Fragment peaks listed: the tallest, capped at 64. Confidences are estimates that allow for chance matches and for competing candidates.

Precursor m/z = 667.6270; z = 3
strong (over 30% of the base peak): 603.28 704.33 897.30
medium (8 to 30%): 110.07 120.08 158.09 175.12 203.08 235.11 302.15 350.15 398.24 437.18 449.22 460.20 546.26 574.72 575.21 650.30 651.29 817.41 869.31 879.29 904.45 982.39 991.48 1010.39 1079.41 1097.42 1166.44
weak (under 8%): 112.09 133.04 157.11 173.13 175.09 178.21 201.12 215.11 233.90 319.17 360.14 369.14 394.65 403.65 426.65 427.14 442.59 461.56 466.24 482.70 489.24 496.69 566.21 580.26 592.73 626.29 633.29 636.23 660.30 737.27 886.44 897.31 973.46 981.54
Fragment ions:
m/z 175.12: y1 +R
m/z 489.24: y5
m/z 546.26: y6 +G
m/z 603.28: y7 +G
m/z 302.15: y7(2+)
m/z 704.33: y8 +T
m/z 817.41: y9 +L
m/z 904.45: y10 +S
m/z 991.48: y11 +S
m/z 636.23: b5
m/z 737.27: b6 +T
m/z 369.14: b6(2+)
m/z 897.31: b7 +C(cam)
m/z 1010.39: b8 +L
m/z 1097.42: b9 +S
m/z 592.73: b10(2+) +S
m/z 157.11: y1-H2O
m/z 158.09: y1-NH3
m/z 886.44: y10-H2O
m/z 973.46: y11-H2O
m/z 360.14: b6-H2O(2+)
m/z 879.29: b7-H2O
m/z 496.69: b8-H2O(2+)
m/z 1079.41: b9-H2O
m/z 1166.44: b10-H2O
m/z 133.04: a1
m/z 869.31: a7
m/z 982.39: a8
m/z 173.13: internal LS-CO
m/z 201.12: internal LS
m/z 110.07: immonium H
m/z 112.09: immonium R-NH3
Rank 1: C(cam)SHNHTC(cam)LSSLTGGGGAER, 99%
PTMs: carbamidomethylation on C1 and carbamidomethylation on C7
Calculated mass: 1999.8589 Da

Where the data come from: Digestion: trypsin. The peptides were measured on Orbitrap Fusion Lumos.